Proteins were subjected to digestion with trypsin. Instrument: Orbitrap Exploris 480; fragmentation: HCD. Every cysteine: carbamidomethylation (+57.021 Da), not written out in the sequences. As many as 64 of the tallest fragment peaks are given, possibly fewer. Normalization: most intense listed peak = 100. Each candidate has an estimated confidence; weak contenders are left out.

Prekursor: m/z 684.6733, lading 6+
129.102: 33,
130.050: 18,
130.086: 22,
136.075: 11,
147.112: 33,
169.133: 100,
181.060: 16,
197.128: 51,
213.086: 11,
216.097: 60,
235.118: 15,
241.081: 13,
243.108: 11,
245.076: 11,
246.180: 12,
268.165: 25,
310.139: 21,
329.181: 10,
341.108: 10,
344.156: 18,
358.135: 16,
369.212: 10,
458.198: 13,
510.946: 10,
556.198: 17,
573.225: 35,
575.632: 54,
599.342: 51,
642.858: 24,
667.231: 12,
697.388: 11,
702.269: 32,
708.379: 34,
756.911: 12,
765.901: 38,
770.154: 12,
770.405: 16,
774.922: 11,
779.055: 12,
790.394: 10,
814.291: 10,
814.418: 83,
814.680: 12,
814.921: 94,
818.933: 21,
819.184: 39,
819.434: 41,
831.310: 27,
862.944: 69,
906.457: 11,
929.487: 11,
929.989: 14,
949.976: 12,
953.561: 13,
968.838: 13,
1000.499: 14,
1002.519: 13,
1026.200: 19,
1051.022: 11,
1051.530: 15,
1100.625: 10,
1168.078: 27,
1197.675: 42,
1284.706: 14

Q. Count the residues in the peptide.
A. It contains 36 residues.

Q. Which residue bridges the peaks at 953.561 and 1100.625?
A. Gap: 147.064 | Match: phenylalanine (F) | Residue mass: 147.068

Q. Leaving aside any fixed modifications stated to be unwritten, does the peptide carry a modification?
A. Modifications to report: none.

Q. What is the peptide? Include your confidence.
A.
1. SQQNDEEPVATSQLLKPHTTSSPPDMSPFFLRQYVK | almost certain

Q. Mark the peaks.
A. y1-18 (129.102) | y1-17 (130.086) | immonium Y (136.075) | y1 (147.112) | internal PV-28 (169.133) | internal PV (197.128) | internal PD (213.086) | b2 (216.097) | internal PH (235.118) | internal QN (243.108) | internal DE (245.076) | y2 (246.180) | internal PVA (268.165) | internal PPD (310.139) | internal SQL (329.181) | b3 (344.156) | internal QND (358.135) | internal PVAT (369.212) | b4 (458.198) | b5-17 (556.198) | b5 (573.225) | y14^3 (575.632) | y9^2 (599.342) | y10^2 (642.858) | b6 (702.269) | y11^2 (708.379) | y20^3 (779.055) | b7-17 (814.291) | y13^2 (814.418) | y13^2 isotope (814.921) | b7 (831.310) | y14^2 (862.944) | y15^2 (906.457) | y16^2 (949.976) | y7 (953.561) | y25^3 (968.838) | y17^2 (1000.499) | y26^3 (1002.519) | y27^3 (1026.200) | y18^2 (1051.022) | y18^2 isotope (1051.530) | y8 (1100.625) | y20^2 (1168.078) | y9 (1197.675) | y10 (1284.706)

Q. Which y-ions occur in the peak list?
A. y1, y2, y7, y8, y9, y10, y11, y13, y14, y15, y16, y17, y18, y20, y25, y26 and y27.